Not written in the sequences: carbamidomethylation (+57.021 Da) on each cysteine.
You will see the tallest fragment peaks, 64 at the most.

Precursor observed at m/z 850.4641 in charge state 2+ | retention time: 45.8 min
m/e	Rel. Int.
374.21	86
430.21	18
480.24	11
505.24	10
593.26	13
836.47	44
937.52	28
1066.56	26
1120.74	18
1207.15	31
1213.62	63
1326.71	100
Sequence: M[Oxidation]LILFETPGGFAIFK, high, 90%
Share of listed intensity explained: 81% | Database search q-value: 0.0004 | Neutral mass: 1698.914 Da | Stretches of unproven order: M1-I3, P8-K15
Interpreted peaks:
ion	m/z
y8	836.47
y9	937.52
y10	1066.56
y11	1213.62
y12	1326.71
b3	374.21
internal PGGFA	430.21

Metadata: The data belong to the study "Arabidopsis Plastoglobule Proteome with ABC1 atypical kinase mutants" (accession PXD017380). Species: Arabidopsis thaliana. Conditions of this sample: strain: Col-0; time: 2.5 weeks growth; medium: soil, 16 hour photoperiod. Protease for the digest: trypsin. Spectra from Q Exactive.